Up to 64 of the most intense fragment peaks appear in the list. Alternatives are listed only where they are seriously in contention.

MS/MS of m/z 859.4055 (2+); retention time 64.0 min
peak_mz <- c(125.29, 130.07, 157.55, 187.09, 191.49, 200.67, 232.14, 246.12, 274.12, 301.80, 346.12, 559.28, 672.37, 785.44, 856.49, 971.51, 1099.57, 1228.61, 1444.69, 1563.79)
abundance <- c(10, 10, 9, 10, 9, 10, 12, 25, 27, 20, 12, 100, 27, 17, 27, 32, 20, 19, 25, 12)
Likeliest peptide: SWSEEQDALLPTEGR
ID confidence: confident
Other candidates: none
Modified residues: none; Molecular formula: C73H112N20O28; Monoisotopic mass: 1716.7955 Da; Precursor error: +0.6 ppm; Backbone bonds with an ion: 9 of 14; Species: Mus musculus; Observed mass: 1716.796 Da; Order not fixed by the main ion series: S1-W2, S3-E4, P11-E13, G14-R15
Assignments: 232.14: y2, 246.12: a2, 274.12: b2, 346.12: int SEE, 559.28: y5, 672.37: y6, 785.44: y7, 856.49: y8, 971.51: y9, 1099.57: y10, 1228.61: y11, 1444.69: y13

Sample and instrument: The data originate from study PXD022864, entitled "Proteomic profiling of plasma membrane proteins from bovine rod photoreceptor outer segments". Species listed for the study: Bos taurus and Mus musculus. Experimental condition: material: retina serial section; section number: 1. Proteins were subjected to digestion with trypsin. Instrument and fragmentation method: Q Exactive HF, HCD.